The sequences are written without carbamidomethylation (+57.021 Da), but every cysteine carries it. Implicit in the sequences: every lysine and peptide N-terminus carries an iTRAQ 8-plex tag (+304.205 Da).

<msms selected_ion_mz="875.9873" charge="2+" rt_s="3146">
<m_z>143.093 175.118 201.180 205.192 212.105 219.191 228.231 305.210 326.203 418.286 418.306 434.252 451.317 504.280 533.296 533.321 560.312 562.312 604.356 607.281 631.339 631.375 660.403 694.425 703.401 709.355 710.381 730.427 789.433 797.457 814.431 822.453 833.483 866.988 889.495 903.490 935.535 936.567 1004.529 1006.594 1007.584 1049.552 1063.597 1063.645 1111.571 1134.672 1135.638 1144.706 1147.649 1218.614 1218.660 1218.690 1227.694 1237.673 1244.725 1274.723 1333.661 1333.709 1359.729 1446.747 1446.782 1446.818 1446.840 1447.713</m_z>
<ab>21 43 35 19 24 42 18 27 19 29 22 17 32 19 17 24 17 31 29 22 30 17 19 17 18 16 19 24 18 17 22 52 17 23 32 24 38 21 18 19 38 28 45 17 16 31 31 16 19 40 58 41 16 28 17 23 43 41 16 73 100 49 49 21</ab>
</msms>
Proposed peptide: LDAVNTLLTMAER
Probability correct: 0.90
Could also be: none found
Mods: only the fixed ones
Molecular formula: C68[13C]7H131N20[15N]O24S
Theoretical neutral mass: 1749.9602 Da
Precursor error: -0.1 ppm
Backbone bonds with an ion: 5 of 12
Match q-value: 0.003
Source protein: C2 domain-containing protein (MYOF, A0ABI7XJ63)
Neutral mass: 1749.960 Da
Order not fixed by the main ion series: V4-L8, T9-E12
Fragment annotation: y1 at 175.118 | whole tag at 305.210 | b1 at 418.286 | b2 at 533.321 | b3 at 604.356 | y5 at 607.281 | p-H2O++ at 866.988 | y11 at 1218.660 | b9-H2O at 1227.694 | y12 at 1333.661 | b10-NH3 at 1359.729

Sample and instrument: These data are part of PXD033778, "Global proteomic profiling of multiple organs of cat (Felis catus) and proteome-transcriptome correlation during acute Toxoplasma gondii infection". Organism of origin: Felis catus. Recorded for this sample: time: 7 days post-infection. Cleaved with trypsin. Tandem mass spectra were obtained on TripleTOF 5600.